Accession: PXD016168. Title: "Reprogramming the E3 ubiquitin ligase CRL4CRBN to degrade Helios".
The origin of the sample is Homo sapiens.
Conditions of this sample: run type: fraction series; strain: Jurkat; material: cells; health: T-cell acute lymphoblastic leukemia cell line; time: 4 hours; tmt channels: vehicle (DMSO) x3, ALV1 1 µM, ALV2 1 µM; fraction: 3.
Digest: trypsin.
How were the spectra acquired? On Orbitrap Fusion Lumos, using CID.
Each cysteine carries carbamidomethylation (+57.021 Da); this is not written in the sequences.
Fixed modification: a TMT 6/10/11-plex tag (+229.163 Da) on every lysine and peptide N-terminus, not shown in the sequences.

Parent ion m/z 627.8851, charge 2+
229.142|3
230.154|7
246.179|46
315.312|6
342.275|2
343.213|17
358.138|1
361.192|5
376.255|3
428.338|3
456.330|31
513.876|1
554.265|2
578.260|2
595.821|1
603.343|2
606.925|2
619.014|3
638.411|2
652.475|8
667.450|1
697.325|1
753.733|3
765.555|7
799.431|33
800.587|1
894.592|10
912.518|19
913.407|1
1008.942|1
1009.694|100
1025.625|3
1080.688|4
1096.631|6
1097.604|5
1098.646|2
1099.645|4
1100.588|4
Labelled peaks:
  361.192 y3
  428.338 a2
  456.330 b2
  652.475 b4
  765.555 b5
  799.431 y7
  894.592 b6
  912.518 y8
  1080.688 b8
Suggested sequence: IIPVIEDAR (0.60); or IIPVLEDAR (0.40)